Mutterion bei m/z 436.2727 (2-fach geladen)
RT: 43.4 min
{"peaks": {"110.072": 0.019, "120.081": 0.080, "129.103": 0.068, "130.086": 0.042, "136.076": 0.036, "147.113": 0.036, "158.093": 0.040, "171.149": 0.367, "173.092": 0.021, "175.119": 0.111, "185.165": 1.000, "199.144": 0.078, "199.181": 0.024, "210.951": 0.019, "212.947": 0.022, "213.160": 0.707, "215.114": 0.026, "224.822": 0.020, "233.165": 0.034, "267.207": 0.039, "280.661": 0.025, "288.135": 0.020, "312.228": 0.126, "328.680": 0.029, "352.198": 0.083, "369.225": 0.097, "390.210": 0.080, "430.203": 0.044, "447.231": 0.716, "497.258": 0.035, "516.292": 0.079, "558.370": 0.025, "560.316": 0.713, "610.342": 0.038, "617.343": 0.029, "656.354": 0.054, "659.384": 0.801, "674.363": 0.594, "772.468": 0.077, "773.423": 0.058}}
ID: VLVLGGTGR
Estimated probability: 99%
Modified residues: none
Molecular formula: C38H70N12O11
Theoretical neutral mass: 870.5287 Da
Cleavages seen: 6 of 8
Explained peaks: 175.119 (y1), 390.210 (y4), 447.231 (y5), 560.316 (y6), 280.661 (y6²⁺), 659.384 (y7), 772.468 (y8), 213.160 (b2), 312.228 (b3), 158.093 (y1-NH3), 215.114 (y2-NH3), 430.203 (y5-NH3), 185.165 (a2)
Likely also present: VVGTFPPR/2 at m/z 436.75, with 199.144 (b2), 369.225 (y3), 516.292 (y4), 617.343 (y5), 674.363 (y6)

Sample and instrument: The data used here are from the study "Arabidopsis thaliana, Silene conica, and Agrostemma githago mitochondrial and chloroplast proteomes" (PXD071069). The study asks how loss of mitochondrial tRNA and ribosomal protein genes has reshaped the mitochondrial translation machinery, by comparing proteomes of purified mitochondria, purified chloroplasts and total leaf tissue across flowering plants with different mitochondrial gene content. Two biological replicates were taken per species and sample type. This subset holds the Arabidopsis thaliana purified chloroplast replicates. Recorded for this sample: organism: Arabidopsis thaliana; strain: Col-0; material: purified chloroplasts from rosette leaves; time: about 9 weeks after sowing; medium: potting mix, short day (10 h light); extract: PreOmics iST lysis, S-trap tryptic digest. Protein cleavage by trypsin. MS2 spectra: HCD, acquired on Q Exactive HF.